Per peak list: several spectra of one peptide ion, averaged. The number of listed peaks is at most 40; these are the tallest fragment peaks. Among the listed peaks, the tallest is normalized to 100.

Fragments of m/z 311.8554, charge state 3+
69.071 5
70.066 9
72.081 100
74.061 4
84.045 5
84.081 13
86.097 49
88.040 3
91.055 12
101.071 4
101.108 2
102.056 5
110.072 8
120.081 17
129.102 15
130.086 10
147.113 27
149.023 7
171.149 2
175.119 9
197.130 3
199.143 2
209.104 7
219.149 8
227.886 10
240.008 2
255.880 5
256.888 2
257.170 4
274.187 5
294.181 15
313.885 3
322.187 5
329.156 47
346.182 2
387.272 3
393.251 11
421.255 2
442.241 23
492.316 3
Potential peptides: {"RGDIVVFK": "99%"}
Explained intensity: 74%
From protein: Signal peptidase I (lepB, P00803)
Protein's organism: Escherichia coli
Order not shown by the fragments: R1-D3
Identified fragments:
69.071 5 unknown
70.066 9 unknown
72.081 100 Imm-V
74.061 4 y1++
84.045 5 unknown
84.081 13 Imm-K-NH3
86.097 49 Imm-L/I
88.040 3 Imm-D
91.055 12 unknown
101.071 4 unknown
101.108 2 Imm-K
102.056 5 unknown
110.072 8 unknown
120.081 17 Imm-F
129.102 15 y1-H2O
130.086 10 y1-NH3
147.113 27 y1
149.023 7 unknown
171.149 2 int. VV-CO
175.119 9 unknown
197.130 3 y3++
199.143 2 int. VV
209.104 7 unknown
219.149 8 unknown
227.886 10 unknown
240.008 2 unknown
255.880 5 unknown
256.888 2 unknown
257.170 4 unknown
274.187 5 unknown
294.181 15 y2
313.885 3 unknown
322.187 5 unknown
329.156 47 b3
346.182 2 unknown
387.272 3 unknown
393.251 11 y3
421.255 2 unknown
442.241 23 b4
492.316 3 y4

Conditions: Derived from Escherichia coli. The fragments were produced by HCD.